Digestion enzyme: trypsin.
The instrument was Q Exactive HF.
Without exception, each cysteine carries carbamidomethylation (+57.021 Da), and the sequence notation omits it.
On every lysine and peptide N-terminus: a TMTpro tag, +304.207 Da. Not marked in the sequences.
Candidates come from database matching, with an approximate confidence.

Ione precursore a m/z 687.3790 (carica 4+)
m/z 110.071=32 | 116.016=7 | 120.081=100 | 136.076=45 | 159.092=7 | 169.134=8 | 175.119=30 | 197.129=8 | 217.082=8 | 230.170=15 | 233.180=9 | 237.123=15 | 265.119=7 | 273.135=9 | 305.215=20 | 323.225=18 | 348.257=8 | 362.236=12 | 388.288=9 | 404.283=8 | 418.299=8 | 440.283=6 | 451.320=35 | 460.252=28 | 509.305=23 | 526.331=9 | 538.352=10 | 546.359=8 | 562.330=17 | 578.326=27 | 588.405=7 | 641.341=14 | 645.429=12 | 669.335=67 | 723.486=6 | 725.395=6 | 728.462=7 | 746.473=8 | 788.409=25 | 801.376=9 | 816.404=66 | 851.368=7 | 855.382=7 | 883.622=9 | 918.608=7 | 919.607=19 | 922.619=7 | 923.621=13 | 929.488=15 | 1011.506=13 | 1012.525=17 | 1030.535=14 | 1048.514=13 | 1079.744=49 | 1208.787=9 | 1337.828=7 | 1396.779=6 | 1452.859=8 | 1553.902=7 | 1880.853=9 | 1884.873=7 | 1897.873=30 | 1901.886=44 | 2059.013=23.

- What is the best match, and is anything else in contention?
  GFCFITYTDEEPVKK
Match confidence: almost certain, 99%
Competing matches: none

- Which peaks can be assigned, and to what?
  immonium F = 120.081 | immonium Y = 136.076 | PV-CO internal = 169.134 | PV internal = 197.129 | TD internal = 217.082 | TY-CO internal = 237.123 | TY internal = 265.119 | whole tag = 305.215 | b1 = 362.236 | y1 = 451.320 | b2 = 509.305 | a3 = 641.341 | b3 = 669.335 | a4 = 788.409 | b4 = 816.404 | y2 = 883.622 | b5 = 929.488 | b6-H2O = 1012.525 | b6 = 1030.535 | y4 = 1079.744 | y5 = 1208.787 | y6 = 1337.828 | y7 = 1452.859 | y8 = 1553.902

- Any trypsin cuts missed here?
  Yes, 1; the enzyme did not cut after K14.